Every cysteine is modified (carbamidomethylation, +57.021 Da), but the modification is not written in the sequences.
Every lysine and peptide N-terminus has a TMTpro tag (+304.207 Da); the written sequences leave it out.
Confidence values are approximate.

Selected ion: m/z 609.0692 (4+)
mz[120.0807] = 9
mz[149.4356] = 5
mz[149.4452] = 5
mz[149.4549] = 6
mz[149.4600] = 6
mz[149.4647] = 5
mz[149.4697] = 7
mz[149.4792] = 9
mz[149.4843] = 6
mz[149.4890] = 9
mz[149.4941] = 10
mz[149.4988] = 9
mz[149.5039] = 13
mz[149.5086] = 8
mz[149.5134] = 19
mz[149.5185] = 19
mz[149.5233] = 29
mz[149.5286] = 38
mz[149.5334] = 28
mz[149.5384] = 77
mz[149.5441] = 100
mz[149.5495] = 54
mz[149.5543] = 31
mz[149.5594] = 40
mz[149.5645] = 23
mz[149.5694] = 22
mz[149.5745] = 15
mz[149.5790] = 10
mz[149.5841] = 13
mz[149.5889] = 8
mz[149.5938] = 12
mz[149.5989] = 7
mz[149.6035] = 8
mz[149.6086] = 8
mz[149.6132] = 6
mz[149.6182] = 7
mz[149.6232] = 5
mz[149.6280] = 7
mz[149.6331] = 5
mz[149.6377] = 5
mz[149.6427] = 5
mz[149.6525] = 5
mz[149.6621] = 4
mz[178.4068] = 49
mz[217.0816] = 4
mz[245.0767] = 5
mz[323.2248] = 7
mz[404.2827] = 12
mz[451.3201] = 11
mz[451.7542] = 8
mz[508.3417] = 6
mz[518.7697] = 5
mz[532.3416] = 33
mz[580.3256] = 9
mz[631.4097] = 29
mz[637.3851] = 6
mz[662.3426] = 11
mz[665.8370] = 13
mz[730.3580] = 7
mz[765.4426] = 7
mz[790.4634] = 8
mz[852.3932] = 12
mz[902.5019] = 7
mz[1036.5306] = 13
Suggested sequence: VQVVDEEGDQQHQEGK
Estimated confidence: high, 99%
Modified residues: only the fixed ones
Monoisotopic mass: 2432.2429 Da
Mass error: +2.0 ppm
Explained intensity: 15%
Backbone bonds with an ion: 11 of 15
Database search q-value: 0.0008
Protein match: Transcription factor Sp3 (SP3, Q02447)
Protein positions: 578-593
Protein's organism: Homo sapiens
Neutral mass: 2432.248 Da
Order taken from the database: D5-E6, G8-Q11
Explained peaks: 404.2827 b1 | 451.3201 y1 | 451.7542 y5^2 | 508.3417 y2 | 532.3416 b2 | 631.4097 b3 | 637.3851 y3 | 665.8370 y9^2 | 730.3580 y10^2 | 765.4426 y4 | 852.3932 y12^2 | 902.5019 y5

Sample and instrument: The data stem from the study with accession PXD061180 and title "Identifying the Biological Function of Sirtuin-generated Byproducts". Biological source: Homo sapiens. Conditions of this sample: strain: HCT116; material: cell lysate; extract: soluble fraction after 48-58 °C heat gradient; multiplexed treatments: water control, O-acetyl-ADP-ribose, ADP-ribose, nicotinamide, NAD, AMP (1 mM each). Digestion protease: trypsin. Instrument: Orbitrap Fusion Lumos (fragmentation by HCD).